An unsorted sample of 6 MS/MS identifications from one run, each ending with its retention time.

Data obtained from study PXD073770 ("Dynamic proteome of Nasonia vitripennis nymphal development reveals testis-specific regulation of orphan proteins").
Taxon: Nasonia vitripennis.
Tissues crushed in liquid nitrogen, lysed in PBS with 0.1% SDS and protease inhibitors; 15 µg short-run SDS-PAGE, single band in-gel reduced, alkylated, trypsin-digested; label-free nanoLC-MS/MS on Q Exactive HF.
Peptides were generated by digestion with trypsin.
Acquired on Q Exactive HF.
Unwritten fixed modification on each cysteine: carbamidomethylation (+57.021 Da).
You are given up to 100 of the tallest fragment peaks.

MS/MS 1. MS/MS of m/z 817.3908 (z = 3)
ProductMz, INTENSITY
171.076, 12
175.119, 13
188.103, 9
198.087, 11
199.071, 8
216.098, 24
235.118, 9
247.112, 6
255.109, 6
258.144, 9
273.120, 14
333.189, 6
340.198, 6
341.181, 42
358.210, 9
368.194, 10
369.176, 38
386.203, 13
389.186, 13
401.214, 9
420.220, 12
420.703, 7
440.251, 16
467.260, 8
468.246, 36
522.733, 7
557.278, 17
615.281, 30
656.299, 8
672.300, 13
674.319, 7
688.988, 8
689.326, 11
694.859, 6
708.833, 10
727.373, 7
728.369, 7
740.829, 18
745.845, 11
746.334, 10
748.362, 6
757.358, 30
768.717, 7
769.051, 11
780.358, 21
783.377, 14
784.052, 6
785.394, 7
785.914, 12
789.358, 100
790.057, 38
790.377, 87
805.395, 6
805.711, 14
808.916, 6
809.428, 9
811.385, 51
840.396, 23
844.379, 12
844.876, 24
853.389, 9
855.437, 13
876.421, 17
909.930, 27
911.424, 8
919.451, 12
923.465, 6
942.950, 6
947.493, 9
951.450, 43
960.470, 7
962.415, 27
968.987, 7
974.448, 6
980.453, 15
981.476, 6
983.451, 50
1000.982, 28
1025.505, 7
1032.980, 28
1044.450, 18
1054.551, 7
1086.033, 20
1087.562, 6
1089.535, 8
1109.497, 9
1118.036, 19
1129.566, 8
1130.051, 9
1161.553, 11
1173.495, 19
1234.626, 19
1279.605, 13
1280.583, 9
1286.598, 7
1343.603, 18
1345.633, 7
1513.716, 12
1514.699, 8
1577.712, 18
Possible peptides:
1) QSGLVM[+15.9949]LQPHGLEGM[+15.9949]GPEHSSAR (prob. 99%)
Fragment annotation: 175.12 -> y1, 188.10 -> a2, 198.09 -> b2-H2O, 199.07 -> b2-NH3, 216.10 -> b2, 235.12 -> PH internal, 247.11 -> VM[+15.9949] internal, 255.11 -> b3-H2O, 258.14 -> SGL internal, 273.12 -> b3, 333.19 -> y3, 358.21 -> a4, 368.19 -> b4-H2O, 369.18 -> b4-NH3, 386.20 -> b4, 389.19 -> M[+15.9949]LQ internal, 420.22 -> y4, 420.70 -> y8++, 467.26 -> b5-H2O, 468.25 -> b5-NH3, 522.73 -> y10++, 557.28 -> y5, 615.28 -> b6-NH3, 672.30 -> y13++, 694.86 -> b13-H2O++, 708.83 -> y14-CH4SO++, 727.37 -> b7-H2O, 728.37 -> b7-NH3, 740.83 -> y14++, 757.36 -> y15-CH4SO++, 780.36 -> y15-H2O++, 783.38 -> y7, 789.36 -> y15++, 811.39 -> precursor-H2O+++, 840.40 -> y8, 844.38 -> y16-H2O++, 844.88 -> y16-NH3++, 853.39 -> y16++, 855.44 -> b8-H2O, 909.93 -> y17++, 951.45 -> y18-CH4SO++, 974.45 -> y18-H2O++, 980.45 -> y10-CH4SO, 983.45 -> y18++, 1000.98 -> y19-CH4SO++, 1032.98 -> y19++, 1044.45 -> y10, 1086.03 -> y21-CH4SO++, 1089.54 -> y20++, 1109.50 -> y11-CH4SO, 1118.04 -> y21++, 1161.55 -> y22++, 1173.50 -> y11, 1279.61 -> y13-CH4SO, 1343.60 -> y13, 1513.72 -> y15-CH4SO, 1577.71 -> y15
Recorded at 39.2 min

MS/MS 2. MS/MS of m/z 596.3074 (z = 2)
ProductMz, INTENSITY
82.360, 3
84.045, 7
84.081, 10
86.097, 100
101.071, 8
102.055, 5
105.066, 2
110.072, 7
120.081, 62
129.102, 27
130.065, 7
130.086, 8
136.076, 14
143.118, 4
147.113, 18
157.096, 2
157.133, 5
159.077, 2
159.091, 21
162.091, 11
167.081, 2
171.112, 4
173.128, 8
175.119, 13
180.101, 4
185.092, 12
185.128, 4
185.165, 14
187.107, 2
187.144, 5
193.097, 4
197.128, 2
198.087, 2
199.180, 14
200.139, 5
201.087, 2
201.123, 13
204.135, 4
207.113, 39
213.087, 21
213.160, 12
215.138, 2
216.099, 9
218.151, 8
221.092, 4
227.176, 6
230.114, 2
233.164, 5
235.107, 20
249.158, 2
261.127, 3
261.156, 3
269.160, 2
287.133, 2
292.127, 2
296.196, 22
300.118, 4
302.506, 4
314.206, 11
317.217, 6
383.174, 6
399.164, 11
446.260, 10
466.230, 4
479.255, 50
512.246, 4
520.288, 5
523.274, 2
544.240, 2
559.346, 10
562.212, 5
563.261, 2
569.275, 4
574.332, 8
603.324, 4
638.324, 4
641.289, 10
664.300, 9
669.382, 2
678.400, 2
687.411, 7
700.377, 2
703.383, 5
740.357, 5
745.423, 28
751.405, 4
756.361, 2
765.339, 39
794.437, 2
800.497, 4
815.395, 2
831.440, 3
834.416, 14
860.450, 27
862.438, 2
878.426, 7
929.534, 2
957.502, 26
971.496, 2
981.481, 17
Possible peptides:
1) FSPDWIEVAK (prob. 99%)
Fragment annotation: 84.05 -> E-H2O immonium, 84.08 -> K-NH3 immonium, 86.10 -> L/I immonium, 102.06 -> E immonium, 120.08 -> F immonium, 129.10 -> y1-H2O, 130.09 -> y1-NH3, 143.12 -> VA-CO internal, 147.11 -> y1, 157.10 -> SP-CO internal, 159.09 -> W immonium, 167.08 -> SP-H2O internal, 171.11 -> VA internal, 185.09 -> SP internal, 200.14 -> y2-H2O, 201.12 -> y2-NH3, 207.11 -> a2, 213.09 -> PD internal, 218.15 -> y2, 235.11 -> b2, 300.12 -> SPD internal, 317.22 -> y3, 399.16 -> PDW internal, 446.26 -> y4, 479.26 -> y8++, 512.25 -> PDWI internal, 544.24 -> DWIE internal, 559.35 -> y5, 641.29 -> PDWIE internal, 740.36 -> PDWIEV internal, 745.42 -> y6, 860.45 -> y7, 957.50 -> y8
Recorded at 70.4 min

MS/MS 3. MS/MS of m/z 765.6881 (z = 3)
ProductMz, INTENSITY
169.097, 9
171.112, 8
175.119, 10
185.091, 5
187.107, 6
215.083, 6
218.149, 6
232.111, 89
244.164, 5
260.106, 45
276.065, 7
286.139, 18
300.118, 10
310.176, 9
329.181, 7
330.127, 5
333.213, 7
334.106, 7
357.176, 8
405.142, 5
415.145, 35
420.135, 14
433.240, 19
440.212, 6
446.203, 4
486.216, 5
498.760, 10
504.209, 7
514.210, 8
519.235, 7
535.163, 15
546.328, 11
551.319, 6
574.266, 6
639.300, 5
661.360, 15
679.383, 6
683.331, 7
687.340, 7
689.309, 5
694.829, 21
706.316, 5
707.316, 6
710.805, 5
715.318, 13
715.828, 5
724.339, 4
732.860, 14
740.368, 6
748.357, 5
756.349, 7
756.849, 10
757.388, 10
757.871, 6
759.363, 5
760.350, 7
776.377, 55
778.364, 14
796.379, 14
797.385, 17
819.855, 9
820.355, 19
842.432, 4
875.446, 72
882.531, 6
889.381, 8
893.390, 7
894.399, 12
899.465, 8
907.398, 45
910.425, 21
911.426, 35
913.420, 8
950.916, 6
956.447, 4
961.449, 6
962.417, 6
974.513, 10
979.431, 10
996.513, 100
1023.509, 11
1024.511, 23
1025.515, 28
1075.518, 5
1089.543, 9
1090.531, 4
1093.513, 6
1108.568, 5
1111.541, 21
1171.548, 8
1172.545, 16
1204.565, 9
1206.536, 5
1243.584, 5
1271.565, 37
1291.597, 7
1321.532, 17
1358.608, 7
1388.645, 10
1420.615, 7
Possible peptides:
1) SKSDTSTAEPSDDVVDDISQAK (prob. 99%)
Fragment annotation: 218.15 -> y2, 286.14 -> b3-NH3, 300.12 -> PSD internal, 329.18 -> y3-NH3, 330.13 -> DDV internal, 415.15 -> PSDD internal, 433.24 -> y4, 514.21 -> PSDDV internal, 519.24 -> b5, 546.33 -> y5, 661.36 -> y6, 689.31 -> b7-H2O, 694.83 -> y13++, 707.32 -> b7, 710.81 -> b14++, 759.36 -> y14++, 760.35 -> b15++, 776.38 -> y7, 778.36 -> b8, 875.45 -> y8, 889.38 -> b9-H2O, 907.40 -> b9, 974.51 -> y9, 1089.54 -> y10, 1204.57 -> y11, 1291.60 -> y12, 1321.53 -> b13, 1388.65 -> y13, 1420.62 -> b14
Probably mixed in: CVCDPGYQQLYK, 2+, precursor 765.84. Ions: 260.11 -> b2, 310.18 -> y2, 420.14 -> b3, 535.16 -> b4, 551.32 -> y4, 899.47 -> y7, 996.51 -> y8, 1111.54 -> y9, 1271.57 -> y10
Recorded at 45.0 min

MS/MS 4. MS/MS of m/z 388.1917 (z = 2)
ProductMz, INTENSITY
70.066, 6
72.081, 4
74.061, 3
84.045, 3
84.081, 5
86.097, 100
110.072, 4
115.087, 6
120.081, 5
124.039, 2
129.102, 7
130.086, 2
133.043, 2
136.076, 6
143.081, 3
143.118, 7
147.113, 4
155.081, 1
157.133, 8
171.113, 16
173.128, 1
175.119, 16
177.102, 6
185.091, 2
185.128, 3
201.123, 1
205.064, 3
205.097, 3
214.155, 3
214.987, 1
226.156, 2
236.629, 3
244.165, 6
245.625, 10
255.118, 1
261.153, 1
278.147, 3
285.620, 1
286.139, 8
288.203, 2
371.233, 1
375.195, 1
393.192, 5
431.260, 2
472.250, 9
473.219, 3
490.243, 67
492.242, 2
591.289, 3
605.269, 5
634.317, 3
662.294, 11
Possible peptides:
1) LGDPSMR (prob. 98%)
Fragment annotation: 70.07 -> P immonium, 86.10 -> L/I immonium, 143.12 -> a2, 171.11 -> b2, 175.12 -> y1, 185.09 -> PS internal, 245.63 -> y4++, 286.14 -> b3, 393.19 -> y3, 473.22 -> y4-NH3, 490.24 -> y4, 605.27 -> y5, 662.29 -> y6
Recorded at 21.0 min

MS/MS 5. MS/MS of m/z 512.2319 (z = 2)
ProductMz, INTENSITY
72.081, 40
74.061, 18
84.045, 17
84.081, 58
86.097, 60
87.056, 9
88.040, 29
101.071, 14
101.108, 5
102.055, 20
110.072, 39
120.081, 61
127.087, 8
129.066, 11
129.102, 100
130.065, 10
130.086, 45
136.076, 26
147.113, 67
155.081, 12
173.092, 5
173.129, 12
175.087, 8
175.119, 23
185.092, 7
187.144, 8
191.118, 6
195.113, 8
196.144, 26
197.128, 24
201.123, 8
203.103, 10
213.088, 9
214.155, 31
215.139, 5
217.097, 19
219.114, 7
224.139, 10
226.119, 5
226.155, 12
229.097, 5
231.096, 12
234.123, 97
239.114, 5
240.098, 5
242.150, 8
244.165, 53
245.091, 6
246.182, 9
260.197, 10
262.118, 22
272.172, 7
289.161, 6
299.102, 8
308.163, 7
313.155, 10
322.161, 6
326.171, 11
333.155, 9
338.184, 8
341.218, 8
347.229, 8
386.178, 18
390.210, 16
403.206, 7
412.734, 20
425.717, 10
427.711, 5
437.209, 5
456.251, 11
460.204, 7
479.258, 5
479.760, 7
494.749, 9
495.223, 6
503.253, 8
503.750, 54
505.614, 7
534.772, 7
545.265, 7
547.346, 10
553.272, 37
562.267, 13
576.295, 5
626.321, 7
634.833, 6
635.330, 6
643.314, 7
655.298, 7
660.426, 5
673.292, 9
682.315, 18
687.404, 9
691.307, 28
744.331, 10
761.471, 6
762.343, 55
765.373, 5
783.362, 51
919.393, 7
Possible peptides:
1) NFAECGTPK (prob. 99%)
Fragment annotation: 74.06 -> T immonium, 84.05 -> E-H2O immonium, 84.08 -> K-NH3 immonium, 87.06 -> a1, 101.11 -> K immonium, 102.06 -> E immonium, 120.08 -> F immonium, 129.10 -> y1-H2O, 130.09 -> y1-NH3, 147.11 -> y1, 226.16 -> y2-H2O, 234.12 -> a2, 244.17 -> y2, 245.09 -> b2-NH3, 262.12 -> b2, 333.16 -> b3, 562.27 -> y5, 673.29 -> y6-H2O, 691.31 -> y6, 744.33 -> y7-H2O, 762.34 -> y7
Probably mixed in: RNDKEQTLTVTVK, 3+, precursor 511.29. Ions: 246.18 -> y2, 347.23 -> y3, 386.18 -> b3, 547.35 -> y5, 643.31 -> b5, 660.43 -> y6, 761.47 -> y7
Recorded at 21.4 min

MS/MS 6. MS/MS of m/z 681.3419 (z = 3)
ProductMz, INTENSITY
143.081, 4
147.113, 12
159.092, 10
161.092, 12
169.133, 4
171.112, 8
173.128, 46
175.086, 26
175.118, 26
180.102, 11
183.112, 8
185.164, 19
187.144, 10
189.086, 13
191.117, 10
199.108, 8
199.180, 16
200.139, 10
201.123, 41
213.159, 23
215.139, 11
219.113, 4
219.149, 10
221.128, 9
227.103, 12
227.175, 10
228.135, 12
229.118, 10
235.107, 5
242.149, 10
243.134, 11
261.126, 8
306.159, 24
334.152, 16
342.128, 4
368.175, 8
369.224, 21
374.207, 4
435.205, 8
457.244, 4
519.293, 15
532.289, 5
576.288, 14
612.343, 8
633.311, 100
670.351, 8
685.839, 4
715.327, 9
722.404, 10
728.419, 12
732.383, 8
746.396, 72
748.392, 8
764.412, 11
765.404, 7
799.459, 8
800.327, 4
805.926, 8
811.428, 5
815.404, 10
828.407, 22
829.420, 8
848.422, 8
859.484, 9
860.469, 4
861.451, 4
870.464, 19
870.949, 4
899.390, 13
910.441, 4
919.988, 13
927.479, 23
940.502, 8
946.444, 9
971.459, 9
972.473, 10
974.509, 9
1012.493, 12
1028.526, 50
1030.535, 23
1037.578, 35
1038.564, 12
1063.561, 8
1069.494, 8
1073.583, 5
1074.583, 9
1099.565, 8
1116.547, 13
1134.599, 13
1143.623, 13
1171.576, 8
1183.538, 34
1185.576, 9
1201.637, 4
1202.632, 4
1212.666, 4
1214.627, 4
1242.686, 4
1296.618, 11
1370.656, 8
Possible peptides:
1) TSDEVMHVLGNILGCLQR (prob. 99%)
Fragment annotation: 161.09 -> a2, 175.12 -> y1, 189.09 -> b2, 368.18 -> VMH internal, 576.29 -> y4, 633.31 -> y5, 746.40 -> y6, 800.33 -> b7, 859.48 -> y7, 861.45 -> y15-NH3++, 899.39 -> b8, 927.48 -> y16++, 1030.54 -> y9, 1069.49 -> b10, 1143.62 -> y10, 1183.54 -> b11, 1242.69 -> y11, 1296.62 -> b12
Probably mixed in: SLVEASLHQVEIEIESVR, 3+, precursor 680.03. Ions: 201.12 -> b2, 732.38 -> y6, 974.51 -> y8, 1073.58 -> y9, 1201.64 -> y10
Recorded at 86.4 min